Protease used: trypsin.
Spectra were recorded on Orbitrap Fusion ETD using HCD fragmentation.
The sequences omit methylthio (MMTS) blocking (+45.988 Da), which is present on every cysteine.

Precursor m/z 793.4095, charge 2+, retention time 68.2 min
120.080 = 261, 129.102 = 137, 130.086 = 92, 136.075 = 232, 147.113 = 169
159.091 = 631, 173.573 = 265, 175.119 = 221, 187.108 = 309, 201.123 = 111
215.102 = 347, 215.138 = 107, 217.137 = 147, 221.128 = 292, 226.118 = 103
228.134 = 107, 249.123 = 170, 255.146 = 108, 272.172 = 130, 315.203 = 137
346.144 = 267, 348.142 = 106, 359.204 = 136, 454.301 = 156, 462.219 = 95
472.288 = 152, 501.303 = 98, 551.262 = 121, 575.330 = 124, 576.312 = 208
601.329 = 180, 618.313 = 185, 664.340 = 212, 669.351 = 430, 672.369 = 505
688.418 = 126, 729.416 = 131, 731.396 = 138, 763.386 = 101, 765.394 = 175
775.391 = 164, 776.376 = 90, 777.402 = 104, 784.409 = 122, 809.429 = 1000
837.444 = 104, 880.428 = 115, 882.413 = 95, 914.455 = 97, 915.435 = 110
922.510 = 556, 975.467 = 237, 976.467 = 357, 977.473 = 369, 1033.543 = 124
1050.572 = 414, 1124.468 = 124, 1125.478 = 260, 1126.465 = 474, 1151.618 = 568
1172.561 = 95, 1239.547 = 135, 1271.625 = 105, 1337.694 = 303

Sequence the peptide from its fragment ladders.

The 2+ precursor at m/z 793.4095 corresponds to a neutral mass of 1584.804 Da.

From the C-terminus, the y series, with water plus one proton (19.018) as its origin:
y1 175.119: +156.101 = R
y2 272.172: +97.053 = P
y3 359.204: +87.032 = S
y4 472.288: +113.084 = L/I
y5 601.329: +129.041 = E
y6 672.369: +71.040 = A
y7 809.429: +137.060 = H
y8 922.510: +113.081 = L/I
y9 1050.572: +128.062 = Q
y10 1151.618: +101.046 = T
y11 1337.694: +186.076 = W
End of the y ladder to MH+: 248.12 = a mass that would fit F + T

b series, reading in from the N-terminus, initial value a proton (1.007):
b2 249.123: +248.116 = a mass that would fit F + T
b? 914.455: +665.332 = an unread stretch

Reading, N- to C-terminus: <248.116>WTQLHAELSPR (unresolved stretches are given as masses). L = Leu or Ile.

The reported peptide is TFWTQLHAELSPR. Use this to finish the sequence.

TF accounts for the 248.116 gap (calc. 248.116).
Whole peptide: calculated 1584.805 Da, measured 1584.804.

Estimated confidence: confident
Assigned peaks: immonium F at 120.080, immonium W at 159.091, y1+ at 175.119, int(LS) at 201.123, a2+ at 221.128, b2+ at 249.123, y2-NH3+ at 255.146, y2+ at 272.172, y3+ at 359.204, y4+ at 472.288, y10++ at 576.312, y5+ at 601.329, y11++ at 669.351, y6+ at 672.369, p-H2O++ at 784.409, y7+ at 809.429, b7+ at 914.455, y8+ at 922.510, y9-NH3+ at 1033.543, y9+ at 1050.572, y10+ at 1151.618, y11+ at 1337.694
Likely also present: DVMICPDTSLEDAK [z=2] - y1+ at 147.113, b2+ at 215.102, b3+ at 346.144, y4+ at 462.219, y7+ at 763.386, y9+ at 975.467, y10+ at 1124.468